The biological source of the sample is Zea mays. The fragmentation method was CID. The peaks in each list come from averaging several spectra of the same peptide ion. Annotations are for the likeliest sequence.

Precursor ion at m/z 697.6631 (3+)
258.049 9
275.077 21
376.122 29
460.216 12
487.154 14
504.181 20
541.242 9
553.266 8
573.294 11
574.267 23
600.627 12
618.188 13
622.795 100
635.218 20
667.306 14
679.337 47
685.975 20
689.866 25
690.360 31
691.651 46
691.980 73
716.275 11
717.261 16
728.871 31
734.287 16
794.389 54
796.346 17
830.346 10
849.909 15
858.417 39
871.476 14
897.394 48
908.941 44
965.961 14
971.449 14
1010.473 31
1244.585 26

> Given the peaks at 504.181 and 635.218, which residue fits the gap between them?
Observed difference: 131.037. Matching residue: methionine (M). Residue mass: 131.040.

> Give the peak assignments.
553.266 is y5 | 667.306 is y6 | 796.346 is y7 | 897.394 is y8 | 1010.473 is y9 | 574.267 is y10^2 | 1244.585 is y11 | 622.795 is y11^2 | 679.337 is y12^2 | 728.871 is y13^2 | 794.389 is y14^2 | 858.417 is y15^2 | 908.941 is y16^2 | 965.961 is y17^2 | 275.077 is b2 | 376.122 is b3 | 504.181 is b4 | 635.218 is b5 | 734.287 is b6 | 541.242 is b9^2 | 849.909 is y15-NH3^2 | 258.049 is b2-NH3 | 487.154 is b4-NH3 | 618.188 is b5-NH3 | 716.275 is b6-H2O | 717.261 is b6-NH3 | 830.346 is b7-NH3 | 691.651 is parent-H2O^3 | 691.980 is parent-NH3^3 | 460.216 is internal TQMV

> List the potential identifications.
C[+57.0215]NTQMVIPHLTENYGASR
Est. probability: 0.99

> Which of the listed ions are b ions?
b2, b3, b4, b5, b6 and b9.

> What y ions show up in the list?
y5, y6, y7, y8, y9, y10, y11, y12, y13, y14, y15, y16 and y17.

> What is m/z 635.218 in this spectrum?
The signal at m/z 635.218 is annotated b5: the first 5 residues (CNTQM), charge 1+.

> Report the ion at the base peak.
m/z 622.795 corresponds to y11^2, i.e. the last 11 residues (PHLTENYGASR), charge 2+.